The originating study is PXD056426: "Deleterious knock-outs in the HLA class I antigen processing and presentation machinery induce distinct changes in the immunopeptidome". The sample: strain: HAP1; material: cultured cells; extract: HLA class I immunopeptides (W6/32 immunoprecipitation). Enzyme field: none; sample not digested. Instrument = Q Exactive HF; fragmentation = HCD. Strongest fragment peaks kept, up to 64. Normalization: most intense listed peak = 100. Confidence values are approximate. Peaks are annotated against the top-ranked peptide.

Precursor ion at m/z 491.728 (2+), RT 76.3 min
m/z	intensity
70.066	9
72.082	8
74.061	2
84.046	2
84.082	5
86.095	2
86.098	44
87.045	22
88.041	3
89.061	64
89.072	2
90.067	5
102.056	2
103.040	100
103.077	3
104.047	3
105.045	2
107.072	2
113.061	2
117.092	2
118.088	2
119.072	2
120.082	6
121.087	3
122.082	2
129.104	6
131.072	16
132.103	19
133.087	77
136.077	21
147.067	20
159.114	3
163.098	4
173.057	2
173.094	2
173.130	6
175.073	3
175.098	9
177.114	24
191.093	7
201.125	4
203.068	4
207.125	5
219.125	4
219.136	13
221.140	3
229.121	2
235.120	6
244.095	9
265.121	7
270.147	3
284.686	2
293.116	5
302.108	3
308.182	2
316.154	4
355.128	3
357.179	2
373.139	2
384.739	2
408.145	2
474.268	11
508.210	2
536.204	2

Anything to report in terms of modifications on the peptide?
Nope.

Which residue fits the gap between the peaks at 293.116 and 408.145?
The interval measures 115.029 and matches aspartate (D), residue mass 115.027.

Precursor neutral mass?
The expression (m/z − 1.00728) × 2 evaluates to 981.441 Da.

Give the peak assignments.
| m/z | ion |
|---|---|
| 132.103 | y1 |
| 219.136 | y2 |
| 293.116 | b2 |
| 408.145 | b3 |
| 536.204 | b5 |
| 201.125 | y2-H2O |
| 316.154 | y3-H2O |
| 265.121 | a2 |
| 508.210 | a5 |
| 84.046 | Imm-E-H2O |
| 86.098 | Imm-L/I |
| 88.041 | Imm-D |
| 102.056 | Imm-E |
| 136.077 | Imm-Y |

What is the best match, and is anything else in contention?
YEDGALDSL, 98%

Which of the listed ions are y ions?
y1 and y2.